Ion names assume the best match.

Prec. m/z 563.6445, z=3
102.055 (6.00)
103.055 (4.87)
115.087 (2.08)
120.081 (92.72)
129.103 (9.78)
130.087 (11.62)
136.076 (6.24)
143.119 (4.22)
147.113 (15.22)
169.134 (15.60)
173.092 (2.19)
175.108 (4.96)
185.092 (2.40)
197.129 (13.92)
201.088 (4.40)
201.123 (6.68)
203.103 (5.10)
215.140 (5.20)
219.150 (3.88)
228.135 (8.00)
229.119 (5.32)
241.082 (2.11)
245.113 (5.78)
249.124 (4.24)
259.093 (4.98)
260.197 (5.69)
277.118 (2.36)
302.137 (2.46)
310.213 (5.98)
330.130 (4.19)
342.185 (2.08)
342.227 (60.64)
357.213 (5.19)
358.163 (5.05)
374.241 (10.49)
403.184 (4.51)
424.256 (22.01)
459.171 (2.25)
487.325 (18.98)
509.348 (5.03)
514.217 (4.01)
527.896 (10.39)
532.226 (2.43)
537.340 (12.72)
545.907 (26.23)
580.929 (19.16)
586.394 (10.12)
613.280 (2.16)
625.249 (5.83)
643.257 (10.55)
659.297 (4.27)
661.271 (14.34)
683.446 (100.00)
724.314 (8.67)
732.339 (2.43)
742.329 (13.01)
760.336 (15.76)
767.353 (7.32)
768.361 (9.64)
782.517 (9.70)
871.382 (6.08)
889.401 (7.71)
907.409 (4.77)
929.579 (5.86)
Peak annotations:
147.113  y1
260.197  y2
374.241  y3
487.325  y4
586.394  y5
683.446  y6
342.227  y6^2+
782.517  y7
929.579  y8
203.103  b2
403.184  b4
532.226  b5
661.271  b6
760.336  b7
907.409  b8
129.103  y1-H2O
130.087  y1-NH3
357.213  y3-NH3
185.092  b2-H2O
514.217  b5-H2O
643.257  b6-H2O
742.329  b7-H2O
889.401  b8-H2O
175.108  a2
732.339  a7
169.134  internal VP-CO
173.092  internal EA-CO
197.129  internal VP
201.088  internal EA
201.123  internal EV-CO
228.135  internal LN
229.119  internal EV
241.082  internal EE-H2O
259.093  internal EE
302.137  internal TEA
310.213  internal PVL
330.130  internal EAE
358.163  internal EEV
424.256  internal PVLN
459.171  internal EAEE
537.340  internal PVLNI
102.055  imm(E)
120.081  imm(F)
Candidates, best first:
- TTEAEEVFVPVLNIK [secure]
Modified residues: none; Calculated mass: 1687.9033 Da; Precursor error: +5.0 ppm; Share of listed intensity explained: 80%; Cleavages seen: 12 of 14; Taxon: Homo sapiens; Measured neutral mass: 1687.912 Da; Order taken from the database: E3-A4

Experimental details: The sample was obtained from Homo sapiens. Sample conditions: material: colorectal tissue, microdissected cells (FFPE); clinical group: adenoma. Protease for the digest: trypsin. Precursor fragmentation: HCD.